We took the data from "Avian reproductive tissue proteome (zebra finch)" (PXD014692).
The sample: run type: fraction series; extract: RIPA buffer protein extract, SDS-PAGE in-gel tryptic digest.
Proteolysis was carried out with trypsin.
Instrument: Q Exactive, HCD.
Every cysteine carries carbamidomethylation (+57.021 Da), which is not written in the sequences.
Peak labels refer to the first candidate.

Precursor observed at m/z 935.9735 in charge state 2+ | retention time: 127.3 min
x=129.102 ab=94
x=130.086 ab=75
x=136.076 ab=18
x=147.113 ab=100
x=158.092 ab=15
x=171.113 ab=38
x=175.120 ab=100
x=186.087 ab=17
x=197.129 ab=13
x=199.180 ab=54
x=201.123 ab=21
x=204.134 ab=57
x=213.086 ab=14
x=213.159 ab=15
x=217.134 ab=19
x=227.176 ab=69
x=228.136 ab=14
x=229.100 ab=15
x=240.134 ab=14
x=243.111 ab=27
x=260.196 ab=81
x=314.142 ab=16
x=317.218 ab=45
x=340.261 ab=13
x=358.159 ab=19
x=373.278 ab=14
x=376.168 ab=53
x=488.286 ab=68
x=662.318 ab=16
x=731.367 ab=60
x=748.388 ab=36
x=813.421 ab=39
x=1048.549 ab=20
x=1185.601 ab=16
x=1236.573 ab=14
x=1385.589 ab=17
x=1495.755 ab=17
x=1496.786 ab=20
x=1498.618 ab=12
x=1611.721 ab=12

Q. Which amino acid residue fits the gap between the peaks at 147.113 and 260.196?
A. The match is leucine or isoleucine (L/I): gap 113.083, residue mass 113.084.

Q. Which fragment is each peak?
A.
129.102	y1-H2O+
130.086	y1-NH3+
147.113	y1+
229.100	b2+
260.196	y2+
358.159	b3-H2O+
373.278	y3+
376.168	b3+
748.388	y14++
1048.549	y10+
1185.601	y11+
1385.589	b13+
1495.755	y14+

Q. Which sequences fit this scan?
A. MPFPVNHGTSSDDLLLK
Estimated confidence: confident